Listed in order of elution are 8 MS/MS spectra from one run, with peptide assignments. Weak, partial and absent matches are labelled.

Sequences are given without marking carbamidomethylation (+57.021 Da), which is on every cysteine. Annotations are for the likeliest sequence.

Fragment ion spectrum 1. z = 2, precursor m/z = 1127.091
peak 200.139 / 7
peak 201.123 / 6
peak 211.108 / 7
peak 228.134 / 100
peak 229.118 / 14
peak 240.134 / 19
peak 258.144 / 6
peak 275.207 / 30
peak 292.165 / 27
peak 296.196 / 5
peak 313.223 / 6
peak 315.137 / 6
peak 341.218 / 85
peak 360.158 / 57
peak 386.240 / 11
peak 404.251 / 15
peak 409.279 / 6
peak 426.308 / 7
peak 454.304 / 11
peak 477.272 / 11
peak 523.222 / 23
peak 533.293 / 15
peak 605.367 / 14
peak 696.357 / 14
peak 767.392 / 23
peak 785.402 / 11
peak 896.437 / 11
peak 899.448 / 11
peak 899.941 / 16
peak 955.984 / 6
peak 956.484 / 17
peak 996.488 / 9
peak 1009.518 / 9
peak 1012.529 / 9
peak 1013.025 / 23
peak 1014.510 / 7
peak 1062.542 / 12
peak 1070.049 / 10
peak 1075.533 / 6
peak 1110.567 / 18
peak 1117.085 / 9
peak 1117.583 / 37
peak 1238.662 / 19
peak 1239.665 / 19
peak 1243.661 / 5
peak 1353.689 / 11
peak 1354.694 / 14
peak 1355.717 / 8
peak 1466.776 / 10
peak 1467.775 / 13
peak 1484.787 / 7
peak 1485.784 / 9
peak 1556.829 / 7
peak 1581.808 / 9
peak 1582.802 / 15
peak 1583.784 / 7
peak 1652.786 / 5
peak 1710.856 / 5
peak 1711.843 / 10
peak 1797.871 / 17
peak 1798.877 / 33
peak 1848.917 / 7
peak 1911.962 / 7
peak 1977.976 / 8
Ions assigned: y_2 +KK at 275.207; y_3 +E at 404.251; y_4 +E at 533.293; y_5 +Y at 696.357; y_6 +A at 767.392; y_7 +E at 896.437; y_8 +L at 1009.518; y_9 +T at 1110.567; y_10 +K at 1238.662; y_11 +D at 1353.689; y_12 +L at 1466.776; y_13 +D at 1581.808; y_14 +E at 1710.856; y_15 +S at 1797.871; y_15^2 at 899.448; y_16^2 +L at 955.984; y_17^2 +L at 1012.529; b_2 +IN at 228.134; b_3 +L at 341.218; b_4 +L at 454.304; b_7 +SED at 785.402; b_13 at 1484.787; y_3-18 at 386.240; b_2-17 at 211.108; b_9-17 at 996.488; a_2 at 200.139; a_3 at 313.223; a_4 at 426.308; precursor-18^2 at 1117.085; precursor-17^2 at 1117.583; internal-LS at 201.123; internal-DL at 229.118; internal-EK-18 at 240.134; internal-EK at 258.144; y_16^2 M+1 at 956.484; y_17^2 M+1 at 1013.025; y_10 M+1 at 1239.665; y_11 M+1 at 1354.694; y_12 M+1 at 1467.775; b_13 M+1 at 1485.784; y_13 M+1 at 1582.802; y_15 M+1 at 1798.877
Top hit: INLLSEDLDKTLEAYEEKK with an M+2 precursor, 99%
Mods: none
Molecular formula: C99H163N23O36
Monoisotopic mass: 2250.1631 Da
Intensity explained: 73%
Backbone bonds with an ion: 16 of 18
Neutral mass: 2252.167 Da (M+2 peak)

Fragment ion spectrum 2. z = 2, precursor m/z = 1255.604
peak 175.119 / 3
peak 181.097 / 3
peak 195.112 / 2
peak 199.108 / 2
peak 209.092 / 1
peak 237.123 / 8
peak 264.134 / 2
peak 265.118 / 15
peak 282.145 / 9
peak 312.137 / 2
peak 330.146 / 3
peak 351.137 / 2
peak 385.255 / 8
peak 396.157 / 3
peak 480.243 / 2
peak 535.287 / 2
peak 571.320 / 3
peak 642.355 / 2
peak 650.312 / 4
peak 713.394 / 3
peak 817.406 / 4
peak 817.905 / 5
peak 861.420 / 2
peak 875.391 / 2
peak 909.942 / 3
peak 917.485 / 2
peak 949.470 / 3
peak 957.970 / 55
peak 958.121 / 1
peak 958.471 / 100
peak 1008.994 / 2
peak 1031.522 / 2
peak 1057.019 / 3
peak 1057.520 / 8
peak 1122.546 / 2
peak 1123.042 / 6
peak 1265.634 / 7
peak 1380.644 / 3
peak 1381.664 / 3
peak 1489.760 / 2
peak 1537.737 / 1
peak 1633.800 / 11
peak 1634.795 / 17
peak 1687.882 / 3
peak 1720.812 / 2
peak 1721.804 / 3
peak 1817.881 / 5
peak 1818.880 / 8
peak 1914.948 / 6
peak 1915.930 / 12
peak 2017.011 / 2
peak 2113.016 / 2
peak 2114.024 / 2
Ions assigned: y_1 +R at 175.119; y_3 +PI at 385.255; y_5 +GE at 571.320; y_6 +A at 642.355; y_7 +A at 713.394; y_9 +GF at 917.485; y_10 +N at 1031.522; y_12 +SF at 1265.634; y_13 +D at 1380.644; y_16 +PGV at 1633.800; y_16^2 at 817.406; y_17 +S at 1720.812; y_18 +P at 1817.881; y_19 +P at 1914.948; y_19^2 at 957.970; y_21 +PT at 2113.016; y_21^2 at 1057.019; y_22^2 +M at 1122.546; b_2 +TY at 265.118; b_3 +M at 396.157; b_8 at 875.391; y_19-17^2 at 949.470; a_2 at 237.123; internal-PT-18 at 181.097; internal-PP at 195.112; internal-PT at 199.108; internal-PPS-18 at 264.134; internal-PPS at 282.145; internal-MPT-18 at 312.137; internal-MPT at 330.146; internal-PTPPS at 480.243; internal-PPSPGV at 535.287; y_16^2 M+1 at 817.905; y_19^2 M+1 at 958.471; y_21^2 M+1 at 1057.520; y_22^2 M+1 at 1123.042; y_16 M+1 at 1634.795; y_17 M+1 at 1721.804; y_18 M+1 at 1818.880; y_21 M+1 at 2114.024
Top hit: TYMPTPPSPGVDSFNGFAAGEPIR with an M+2 precursor, 99%
Mods: none
Molecular formula: C113H166N28O35S
Monoisotopic mass: 2507.1791 Da
Intensity explained: 90%
Backbone bonds with an ion: 15 of 23
Neutral mass: 2509.193 Da (M+2 peak)

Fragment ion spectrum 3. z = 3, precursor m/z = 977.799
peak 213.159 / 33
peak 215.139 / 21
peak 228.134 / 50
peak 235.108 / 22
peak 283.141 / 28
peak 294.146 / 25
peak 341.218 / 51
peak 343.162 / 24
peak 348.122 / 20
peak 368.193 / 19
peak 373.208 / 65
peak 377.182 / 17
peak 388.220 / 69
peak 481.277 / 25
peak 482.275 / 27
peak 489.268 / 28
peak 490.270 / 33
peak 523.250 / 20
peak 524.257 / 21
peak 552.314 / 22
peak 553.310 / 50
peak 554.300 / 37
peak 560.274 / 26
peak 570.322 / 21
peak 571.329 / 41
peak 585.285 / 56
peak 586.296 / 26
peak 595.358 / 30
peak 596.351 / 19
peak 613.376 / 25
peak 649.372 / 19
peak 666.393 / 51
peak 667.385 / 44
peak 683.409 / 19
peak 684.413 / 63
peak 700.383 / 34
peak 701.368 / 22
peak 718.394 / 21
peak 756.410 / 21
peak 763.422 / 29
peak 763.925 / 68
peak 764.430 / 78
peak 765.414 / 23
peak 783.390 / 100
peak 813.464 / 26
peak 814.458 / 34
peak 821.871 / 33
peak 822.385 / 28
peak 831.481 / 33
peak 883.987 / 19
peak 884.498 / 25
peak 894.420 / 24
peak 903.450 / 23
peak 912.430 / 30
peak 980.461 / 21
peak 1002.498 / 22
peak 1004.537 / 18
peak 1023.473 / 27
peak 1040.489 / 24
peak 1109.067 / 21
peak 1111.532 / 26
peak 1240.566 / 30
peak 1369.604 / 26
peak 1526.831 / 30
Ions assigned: y_3 +PEK at 373.208; y_5 +PD at 585.285; y_7 +PT at 783.390; y_8 +E at 912.430; y_9 +Q at 1040.489; y_10 +A at 1111.532; y_11 +E at 1240.566; y_12 +E at 1369.604; b_2 +LV at 213.159; b_5 +TMD at 560.274; b_8 +PVF at 903.450; y_8-18 at 894.420; y_9-17 at 1023.473; internal-TMD at 348.122
Top hit: LVTMDPVFETTEVVEEAQEPTPDPEK with an M+1 precursor, 90%
Mods: none
Molecular formula: C128H200N28O48S
Monoisotopic mass: 2929.3791 Da
Intensity explained: 25%
Backbone bonds with an ion: 11 of 25
Neutral mass: 2930.375 Da (M+1 peak)

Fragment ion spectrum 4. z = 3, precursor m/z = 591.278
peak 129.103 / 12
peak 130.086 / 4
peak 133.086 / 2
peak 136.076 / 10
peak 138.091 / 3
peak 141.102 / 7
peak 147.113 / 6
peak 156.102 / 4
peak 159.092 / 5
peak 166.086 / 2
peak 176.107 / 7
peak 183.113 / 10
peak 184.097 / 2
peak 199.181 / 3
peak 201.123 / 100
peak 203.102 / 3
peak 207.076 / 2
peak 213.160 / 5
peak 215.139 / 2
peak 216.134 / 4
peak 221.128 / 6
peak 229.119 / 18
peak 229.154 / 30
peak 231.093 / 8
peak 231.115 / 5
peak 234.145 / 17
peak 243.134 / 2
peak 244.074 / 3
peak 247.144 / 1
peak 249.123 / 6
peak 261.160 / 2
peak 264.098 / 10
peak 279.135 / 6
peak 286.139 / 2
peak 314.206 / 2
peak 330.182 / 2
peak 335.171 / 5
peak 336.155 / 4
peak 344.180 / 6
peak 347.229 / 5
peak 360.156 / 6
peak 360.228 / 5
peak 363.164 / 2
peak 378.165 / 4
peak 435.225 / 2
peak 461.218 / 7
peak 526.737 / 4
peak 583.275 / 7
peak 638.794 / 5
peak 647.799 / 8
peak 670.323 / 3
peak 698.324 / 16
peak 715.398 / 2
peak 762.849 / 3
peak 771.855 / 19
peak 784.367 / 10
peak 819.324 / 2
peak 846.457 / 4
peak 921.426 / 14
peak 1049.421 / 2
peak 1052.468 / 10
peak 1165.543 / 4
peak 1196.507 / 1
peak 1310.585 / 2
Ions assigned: y_1 +K at 147.113; y_2 +S at 234.145; y_3 +L at 347.229; y_5 +CY at 670.323; y_6 +N at 784.367; y_7 +H at 921.426; y_7^2 at 461.218; y_8 +M at 1052.468; y_8^2 at 526.737; y_9 +L at 1165.543; y_9^2 at 583.275; y_10^2 +E at 647.799; y_11^2 +T at 698.324; y_12^2 +F at 771.855; b_2 +DL at 229.119; y_1-18 at 129.103; y_1-17 at 130.086; y_2-18 at 216.134; y_10-18^2 at 638.794; y_12-18^2 at 762.849; a_2 at 201.123; internal-EL-28 at 215.139; internal-FT-28 at 221.128; internal-FT-18 at 231.115; internal-EL at 243.134; internal-FT at 249.123; internal-LF at 261.160; internal-TEL at 344.180; internal-FTE-18 at 360.156; internal-FTE at 378.165; Imm-Y at 136.076
Top hit: DLFTELMHNCYLSK with an M+1 precursor, 99%
Mods: only the fixed ones
Molecular formula: C78H119N19O24S2
Monoisotopic mass: 1769.8117 Da
Intensity explained: 69%
Backbone bonds with an ion: 11 of 13
Neutral mass: 1770.812 Da (M+1 peak)

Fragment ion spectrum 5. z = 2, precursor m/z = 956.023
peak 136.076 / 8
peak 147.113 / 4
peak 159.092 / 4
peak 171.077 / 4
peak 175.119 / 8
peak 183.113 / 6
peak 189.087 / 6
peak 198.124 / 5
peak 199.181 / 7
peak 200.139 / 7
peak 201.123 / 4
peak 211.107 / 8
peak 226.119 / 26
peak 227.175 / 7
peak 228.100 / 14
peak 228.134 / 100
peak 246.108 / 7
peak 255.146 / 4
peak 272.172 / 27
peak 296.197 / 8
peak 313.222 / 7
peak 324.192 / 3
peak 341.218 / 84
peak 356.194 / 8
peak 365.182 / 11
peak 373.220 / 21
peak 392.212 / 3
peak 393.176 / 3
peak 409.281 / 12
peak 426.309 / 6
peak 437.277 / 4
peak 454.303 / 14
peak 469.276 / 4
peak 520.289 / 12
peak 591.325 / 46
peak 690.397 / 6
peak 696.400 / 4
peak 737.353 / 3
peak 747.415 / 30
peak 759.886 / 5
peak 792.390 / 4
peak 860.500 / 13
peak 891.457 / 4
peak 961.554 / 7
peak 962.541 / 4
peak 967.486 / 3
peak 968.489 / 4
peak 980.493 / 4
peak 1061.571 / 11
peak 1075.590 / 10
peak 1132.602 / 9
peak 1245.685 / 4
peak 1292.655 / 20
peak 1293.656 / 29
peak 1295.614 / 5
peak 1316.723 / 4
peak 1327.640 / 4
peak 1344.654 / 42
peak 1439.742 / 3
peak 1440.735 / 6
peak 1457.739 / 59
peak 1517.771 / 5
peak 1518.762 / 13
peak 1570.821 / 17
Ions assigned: y_1 +R at 175.119; y_2 +P at 272.172; y_3 +T at 373.220; y_4 +F at 520.289; y_5 +A at 591.325; y_6 +V at 690.397; y_7 +G at 747.415; y_8 +L at 860.500; y_9 +T at 961.554; y_10 +N at 1075.590; y_13 +N[Ammonia-loss]GD at 1344.654; y_14 +L at 1457.739; y_15 +L at 1570.821; b_2 +LN at 228.134; b_3 +L at 341.218; b_4 +L at 454.303; y_2-17 at 255.146; y_3-17 at 356.194; y_13-17 at 1327.640; b_2-17 at 211.107; b_3-17 at 324.192; b_4-17 at 437.277; a_2 at 200.139; a_3 at 313.222; a_4 at 426.309; internal-LL-28 at 199.181; internal-LL at 227.175
Top hit: LNLLLN[Ammonia-loss]GDNTLGVAFTPR, 70%
Neutral mass: 1910.031 Da

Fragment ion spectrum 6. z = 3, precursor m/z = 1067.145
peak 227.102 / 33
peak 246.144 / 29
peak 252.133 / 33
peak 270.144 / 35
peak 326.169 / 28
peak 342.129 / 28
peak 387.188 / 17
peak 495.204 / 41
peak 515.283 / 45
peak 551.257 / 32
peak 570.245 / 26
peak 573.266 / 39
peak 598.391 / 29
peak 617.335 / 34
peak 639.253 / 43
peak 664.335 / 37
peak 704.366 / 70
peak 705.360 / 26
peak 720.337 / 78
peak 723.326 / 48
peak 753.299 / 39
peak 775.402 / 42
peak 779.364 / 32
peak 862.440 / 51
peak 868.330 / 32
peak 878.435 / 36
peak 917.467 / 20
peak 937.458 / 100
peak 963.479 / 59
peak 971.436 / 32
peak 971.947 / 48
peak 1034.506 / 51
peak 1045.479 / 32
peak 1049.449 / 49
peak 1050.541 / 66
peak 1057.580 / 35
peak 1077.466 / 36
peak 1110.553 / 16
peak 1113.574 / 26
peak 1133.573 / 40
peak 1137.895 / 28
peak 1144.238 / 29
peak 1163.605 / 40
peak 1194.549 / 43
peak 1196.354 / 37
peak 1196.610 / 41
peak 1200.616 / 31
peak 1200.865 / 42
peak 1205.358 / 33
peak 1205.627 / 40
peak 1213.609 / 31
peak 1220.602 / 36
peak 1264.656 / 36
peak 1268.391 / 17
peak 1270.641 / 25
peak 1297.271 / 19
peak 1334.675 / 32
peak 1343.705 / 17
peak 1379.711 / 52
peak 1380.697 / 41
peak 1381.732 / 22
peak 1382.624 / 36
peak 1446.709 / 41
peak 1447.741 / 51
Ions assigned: y_6 at 617.335; y_7 +S at 704.366; y_8 +A at 775.402; y_9 +S at 862.440; y_10 +T at 963.479; y_11 +A at 1034.506; y_12 +C at 1194.549; y_14 +GM at 1382.624; y_22^2 at 1077.466; b_4 at 387.188; b_5 +W at 573.266; b_6 +F at 720.337; b_9 +PID at 1045.479; internal-PID at 326.169
Top hit: DTGLWFPIDPGADASLCGMCATSASGTNAVR with an M+1 precursor, 90%
Mods: only the fixed ones
Molecular formula: C134H208N38O47S3
Monoisotopic mass: 3197.4216 Da
Intensity explained: 26%
Backbone bonds with an ion: 12 of 30
Neutral mass: 3198.413 Da (M+1 peak)

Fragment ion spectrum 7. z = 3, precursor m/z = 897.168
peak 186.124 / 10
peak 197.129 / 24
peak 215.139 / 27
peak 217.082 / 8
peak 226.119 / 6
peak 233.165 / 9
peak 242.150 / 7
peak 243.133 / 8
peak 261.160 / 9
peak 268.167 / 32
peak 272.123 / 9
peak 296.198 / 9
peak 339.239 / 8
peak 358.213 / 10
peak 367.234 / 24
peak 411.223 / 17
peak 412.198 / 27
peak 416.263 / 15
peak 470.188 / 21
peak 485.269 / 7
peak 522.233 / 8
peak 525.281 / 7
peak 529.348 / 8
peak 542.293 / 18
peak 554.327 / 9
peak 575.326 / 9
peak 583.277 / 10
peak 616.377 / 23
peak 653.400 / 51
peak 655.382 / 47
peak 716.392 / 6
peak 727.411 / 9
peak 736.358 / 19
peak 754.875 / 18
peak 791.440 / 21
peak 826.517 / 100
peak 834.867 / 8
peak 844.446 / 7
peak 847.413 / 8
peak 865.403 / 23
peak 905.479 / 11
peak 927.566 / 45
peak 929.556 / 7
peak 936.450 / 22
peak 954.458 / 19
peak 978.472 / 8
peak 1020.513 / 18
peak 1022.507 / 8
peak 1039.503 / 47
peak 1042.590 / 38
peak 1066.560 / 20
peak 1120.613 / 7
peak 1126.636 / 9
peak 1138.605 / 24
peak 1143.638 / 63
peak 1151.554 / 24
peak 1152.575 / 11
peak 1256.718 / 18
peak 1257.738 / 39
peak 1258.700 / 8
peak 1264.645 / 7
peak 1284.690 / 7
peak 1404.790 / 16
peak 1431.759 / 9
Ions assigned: y_3 +LQR at 416.263; y_4 +L at 529.348; y_5 +S at 616.377; y_7 +PL at 826.517; y_8 +T at 927.566; y_9 +D at 1042.590; y_10 +T at 1143.638; y_11 +L at 1256.718; b_6 at 554.327; b_7 +V at 653.400; internal-PGL at 268.167; internal-VDG at 272.123; internal-VPV at 296.198; internal-PGLV at 367.234; internal-PVVD at 411.223
Top hit: TGKPGLVPVVDGYFLTDTPLSLLQR with an M+3 precursor, 90%
Mods: none
Molecular formula: C124H200N30O36
Monoisotopic mass: 2685.4742 Da
Intensity explained: 39%
Backbone bonds with an ion: 10 of 24
Neutral mass: 2688.482 Da (M+3 peak)

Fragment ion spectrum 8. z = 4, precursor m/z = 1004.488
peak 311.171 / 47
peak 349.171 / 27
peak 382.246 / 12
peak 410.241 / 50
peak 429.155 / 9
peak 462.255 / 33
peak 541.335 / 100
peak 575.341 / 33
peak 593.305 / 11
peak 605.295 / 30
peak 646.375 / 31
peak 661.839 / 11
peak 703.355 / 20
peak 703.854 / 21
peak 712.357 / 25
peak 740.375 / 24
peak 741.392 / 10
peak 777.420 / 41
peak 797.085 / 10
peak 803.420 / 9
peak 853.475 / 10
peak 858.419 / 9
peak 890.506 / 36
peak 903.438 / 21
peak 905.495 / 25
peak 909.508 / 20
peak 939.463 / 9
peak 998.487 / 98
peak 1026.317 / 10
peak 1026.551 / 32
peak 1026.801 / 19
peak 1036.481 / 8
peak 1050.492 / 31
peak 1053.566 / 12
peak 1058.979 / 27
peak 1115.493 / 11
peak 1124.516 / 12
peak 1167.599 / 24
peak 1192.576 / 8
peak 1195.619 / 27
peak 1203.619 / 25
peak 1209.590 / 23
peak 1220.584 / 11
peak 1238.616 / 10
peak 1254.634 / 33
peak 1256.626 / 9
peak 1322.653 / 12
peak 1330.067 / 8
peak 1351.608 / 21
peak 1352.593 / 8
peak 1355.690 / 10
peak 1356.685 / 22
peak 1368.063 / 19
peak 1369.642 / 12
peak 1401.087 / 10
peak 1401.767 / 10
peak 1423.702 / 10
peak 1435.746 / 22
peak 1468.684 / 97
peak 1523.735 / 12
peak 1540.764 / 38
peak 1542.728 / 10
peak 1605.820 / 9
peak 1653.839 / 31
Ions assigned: y_3 +DSK at 349.171; y_4 +L at 462.255; y_5 +L at 575.341; y_6 +A at 646.375; y_7 +M at 777.420; y_8 +L at 890.506; y_9 +Y at 1053.566; y_10 +N at 1167.599; y_11 +S at 1254.634; y_12 +T at 1355.690; y_14 +GQ at 1540.764; y_15 +L at 1653.839; b_9 at 998.487; b_11 +PN at 1209.590; b_11^2 at 605.295; b_12 +L at 1322.653; b_12^2 at 661.839; b_13 +T at 1423.702; b_13^2 at 712.357; b_15^2 +YE at 858.419; y_14-17 at 1523.735; b_11-17 at 1192.576; b_13-18^2 at 703.355; b_13-17^2 at 703.854; b_20-17^2 at 1115.493; y_12 M+1 at 1356.685
Top hit: LGVLRDDNDPNLTYEGDNNMILGQTSNYLMALLDSK with an M+2 precursor, 55% or LGVLRDDNDPNLTYEGDNN[Deamidated]MILGQTSNYLMALLDSK with an M+1 precursor, 20% or LGVLRDDNDPNLTYEGDN[Deamidated]NMILGQTSNYLMALLDSK with an M+1 precursor, 15%
Deamidation and a 13C precursor both add about 1 Da.
Neutral mass: 4013.923 Da (M+2 peak)

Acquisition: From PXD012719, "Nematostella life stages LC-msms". Sampled organism(s): Nematostella vectensis. The peptides result from digestion with trypsin. Acquisition: HCD on Q Exactive.